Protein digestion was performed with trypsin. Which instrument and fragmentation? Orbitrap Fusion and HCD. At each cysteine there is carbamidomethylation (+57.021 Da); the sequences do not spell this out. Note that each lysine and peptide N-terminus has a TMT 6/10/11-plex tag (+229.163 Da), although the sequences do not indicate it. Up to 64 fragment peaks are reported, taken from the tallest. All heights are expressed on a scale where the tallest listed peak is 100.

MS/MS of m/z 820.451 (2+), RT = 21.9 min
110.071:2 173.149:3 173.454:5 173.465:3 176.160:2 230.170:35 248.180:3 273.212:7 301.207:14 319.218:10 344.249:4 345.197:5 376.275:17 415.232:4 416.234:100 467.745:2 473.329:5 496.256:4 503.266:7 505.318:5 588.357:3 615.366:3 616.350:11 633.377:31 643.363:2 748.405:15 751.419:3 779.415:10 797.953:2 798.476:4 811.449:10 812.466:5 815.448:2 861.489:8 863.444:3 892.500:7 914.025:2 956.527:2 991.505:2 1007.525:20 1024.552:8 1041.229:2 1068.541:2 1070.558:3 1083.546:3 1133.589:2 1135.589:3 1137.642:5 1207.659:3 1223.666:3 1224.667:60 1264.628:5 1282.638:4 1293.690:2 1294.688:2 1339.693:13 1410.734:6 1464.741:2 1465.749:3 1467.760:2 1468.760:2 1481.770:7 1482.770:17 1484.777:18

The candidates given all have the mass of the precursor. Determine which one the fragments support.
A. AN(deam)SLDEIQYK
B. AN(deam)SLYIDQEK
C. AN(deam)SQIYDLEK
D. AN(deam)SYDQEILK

B, that is, AN(deam)SLYIDQEK. Looking at matched b and y ions, we get 10 for A, 18 for B, 10 for C and 8 for D.

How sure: 0.99
Peak annotations: 230.170 = tag ion, 273.212 = a1, 301.207 = b1, 376.275 = y1, 416.234 = b2, 503.266 = b3, 505.318 = y2, 588.357 = a4, 615.366 = y3-H2O, 616.350 = b4, 633.377 = y3, 748.405 = y4, 751.419 = a5, 779.415 = b5, 811.449 = precursor-H2O(2+), 861.489 = y5, 892.500 = b6, 1007.525 = b7, 1024.552 = y6, 1135.589 = b8, 1137.642 = y7, 1224.667 = y8, 1264.628 = b9, 1339.693 = y9